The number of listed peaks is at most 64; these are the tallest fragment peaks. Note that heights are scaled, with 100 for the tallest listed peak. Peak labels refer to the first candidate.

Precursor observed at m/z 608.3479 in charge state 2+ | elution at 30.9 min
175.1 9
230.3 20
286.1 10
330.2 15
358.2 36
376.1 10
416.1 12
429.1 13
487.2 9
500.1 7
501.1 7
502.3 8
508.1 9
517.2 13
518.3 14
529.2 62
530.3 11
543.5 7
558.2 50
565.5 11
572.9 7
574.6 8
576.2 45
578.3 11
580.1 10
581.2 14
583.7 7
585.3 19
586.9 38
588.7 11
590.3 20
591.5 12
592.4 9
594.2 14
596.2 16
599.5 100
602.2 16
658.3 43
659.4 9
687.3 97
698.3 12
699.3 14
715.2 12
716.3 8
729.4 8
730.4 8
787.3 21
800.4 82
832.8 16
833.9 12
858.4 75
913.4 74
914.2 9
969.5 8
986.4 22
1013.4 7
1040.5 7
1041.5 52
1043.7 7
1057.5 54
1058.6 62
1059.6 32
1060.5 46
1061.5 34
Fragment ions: 599.5 -> precursor-H2O^2 | 687.3 -> b4 | 800.4 -> b5 | 858.4 -> y7 | 913.4 -> b6 | 529.2 -> y4 | 1041.5 -> b7 | 558.2 -> b3 | 658.3 -> y5 | 358.2 -> b1 | 787.3 -> y6 | 330.2 -> a1 | 429.1 -> b2 | 416.1 -> y3 | 530.3 -> y4 M+1 | 286.1 -> y2-NH3 | 175.1 -> y1 | 659.4 -> y5 M+1 | 914.2 -> b6 M+1
What it could be:
1) [+229.1629]-QAEEIIQR: almost certain, 99%
Modifications: a TMT 6/10/11-plex tag on the N-terminus
Molecular formula: C49[13C]4H91N14[15N]O17
Theoretical neutral mass: 1214.6822 Da
Error: -0.8 ppm
Measured neutral mass: 1214.681 Da
Residues whose order the peaks leave open: none

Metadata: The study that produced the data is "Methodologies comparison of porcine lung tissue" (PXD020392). Source species: Sus scrofa domesticus. Recorded for this sample: material: lung tissue; tmt mix: control and hydrogen sulfide inhalation lung samples; fraction: fraction 4. Protein digestion was performed with trypsin. Recorded with CID fragmentation (instrument: Orbitrap Fusion Lumos). Fragment tolerance: 0.5 m/z.